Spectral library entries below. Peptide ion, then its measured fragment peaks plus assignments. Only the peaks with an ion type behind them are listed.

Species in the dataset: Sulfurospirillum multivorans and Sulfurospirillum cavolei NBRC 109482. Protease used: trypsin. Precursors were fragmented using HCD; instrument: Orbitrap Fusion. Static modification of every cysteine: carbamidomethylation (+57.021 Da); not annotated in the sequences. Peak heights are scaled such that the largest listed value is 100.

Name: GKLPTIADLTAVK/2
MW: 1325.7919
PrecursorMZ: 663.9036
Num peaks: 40
129.10 46 y1-H2O
130.09 7 y1-NH3
143.12 3 internal AV-CO
145.10 5 internal TA-CO
147.11 15 y1
169.10 4 b2-NH3
171.11 5 internal AV
173.09 7 internal TA
181.10 3 internal PT-H2O
186.12 53 b2
187.14 23 internal TI-CO
197.13 3 internal TI-H2O
199.11 6 internal PT
201.12 13 internal DL-CO
215.14 18 internal TI
229.12 7 internal DL
246.18 5 y2
271.21 4 a3
281.20 45 b3-H2O
282.18 6 b3-NH3
286.18 4 internal TIA
294.18 3 internal LPT-H2O
299.21 46 b3
312.19 3 internal LPT
317.22 3 y3
383.23 3 internal PTIA
401.20 6 internal TIAD
418.27 5 y4
498.26 6 internal PTIAD
514.80 22 y10²⁺
531.35 7 y5
571.35 6 y11²⁺
611.34 3 internal PTIADL
646.38 6 y6
717.42 15 y7
830.50 11 y8
931.55 13 y9
1010.59 6 b10
1028.60 100 y10
1141.68 9 y11
Assignment confidence: almost certain

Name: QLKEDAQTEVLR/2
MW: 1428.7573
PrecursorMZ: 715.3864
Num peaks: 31
175.12 58 y1
214.15 86 a2
224.14 68 b2-H2O
230.15 8 internal KE-CO
240.13 11 internal KE-H2O
242.15 27 b2
242.19 7 internal LK
258.14 6 internal KE
271.18 12 y2-NH3
288.20 21 y2
352.23 24 b3-H2O
353.22 11 b3-NH3
370.24 6 b3
373.17 7 internal KED
387.27 33 y3
458.22 10 internal QTEV
481.28 9 b4-H2O
482.26 32 b4-NH3
499.29 10 b4
516.31 17 y4
594.81 49 y10²⁺
596.30 22 b5-H2O
597.28 15 b5-NH3
617.36 45 y5
706.38 34 parent-H2O²⁺
745.42 38 y6
816.46 87 y7
931.48 91 y8
1042.52 10 y9-H2O
1060.53 100 y9
1188.62 52 y10
Assignment confidence: almost certain

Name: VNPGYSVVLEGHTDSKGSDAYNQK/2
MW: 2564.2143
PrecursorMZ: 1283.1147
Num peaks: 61
155.08 4 internal PG
214.12 11 b2
257.16 3 y2-H2O
258.14 4 y2-NH3
275.17 3 y2
318.14 12 internal PGY
351.17 5 b4-NH3
368.19 6 b4
372.19 5 y3-NH3
389.21 18 y3
405.18 8 internal PGYS
432.19 4 internal NPGY
503.26 4 a5
504.25 8 internal PGYSV
514.23 4 b5-NH3
531.26 7 b5
552.28 13 y4
600.28 6 b6-H2O
601.26 3 b6-NH3
603.31 16 internal PGYSVV
618.29 6 b6
623.32 31 y5
699.35 8 b7-H2O
700.33 8 b7-NH3
717.36 16 b7
738.34 4 y6
799.40 6 b8-NH3
816.43 15 b8
825.37 4 y7
875.40 3 y16²⁺
882.40 21 y8
924.94 6 y17²⁺
929.51 5 b9
974.47 4 y18²⁺
1010.49 5 y9
1017.99 10 y19²⁺
1058.56 6 b10
1080.50 3 y10-NH3
1097.52 27 y10
1115.57 3 b11
1146.03 3 b22²⁺
1167.56 13 y22-H2O²⁺
1176.56 100 y22²⁺
1210.06 7 b23²⁺
1212.55 7 y11
1233.58 6 y23²⁺
1252.63 4 b12
1274.11 24 parent-H2O²⁺
1274.61 41 parent-NH3²⁺
1313.60 9 y12
1353.68 4 b13
1450.65 7 y13
1468.71 12 b14
1490.66 4 y14-NH3
1507.68 23 y14
1619.70 4 y15-NH3
1636.72 9 y15
1683.83 3 b16
1749.80 14 y16
1848.87 8 y17
1942.91 5 b19
Assignment confidence: almost certain

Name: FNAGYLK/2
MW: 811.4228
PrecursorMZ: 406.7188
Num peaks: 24
120.08 100 immonium F
129.10 72 y1-H2O
130.09 44 y1-NH3
136.08 88 immonium Y
147.11 88 y1
158.09 7 internal NA-CO
186.09 25 internal NA
193.10 5 internal GY-CO
221.09 9 internal GY
234.12 10 a2
242.19 10 y2-H2O
243.11 30 internal NAG
245.09 29 b2-NH3
260.20 59 y2
262.12 32 b2
292.13 47 internal AGY
316.13 4 b3-NH3
334.18 4 internal GYL
373.15 8 b4-NH3
423.26 16 y3
480.28 35 y4
551.32 65 y5
648.34 58 y6-NH3
665.36 51 y6
Assignment confidence: almost certain

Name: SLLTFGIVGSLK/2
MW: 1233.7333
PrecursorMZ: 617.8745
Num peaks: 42
120.08 11 immonium F
129.10 7 y1-H2O
130.09 2 y1-NH3
147.11 7 y1
171.11 1 internal GI
173.13 100 a2
187.14 10 internal LT-CO
197.13 4 internal LT-H2O
199.18 2 internal LL-CO
201.12 80 b2
215.14 17 internal LT
221.13 5 internal TF-CO
227.18 2 internal LL
249.12 2 internal TF
260.20 5 y2
296.20 2 b3-H2O
306.14 3 internal TFG
314.21 15 b3
318.18 3 internal FGI
329.22 1 y3-H2O
347.23 8 y3
386.24 3 y4-H2O
397.24 10 b4-H2O
404.25 26 y4
410.75 3 y8²⁺
415.26 10 b4
419.23 5 internal LTFG
503.32 27 y5
508.81 7 y10-H2O²⁺
544.31 3 b5-H2O
565.35 1 y11-H2O²⁺
601.34 3 b6-H2O
608.87 3 parent-H2O²⁺
655.41 1 y7-H2O
673.42 62 y7
802.48 2 y8-H2O
820.49 69 y8
870.51 2 b9-H2O
903.53 4 y9-H2O
921.54 91 y9
1016.61 7 y10-H2O
1034.63 48 y10
Assignment confidence: almost certain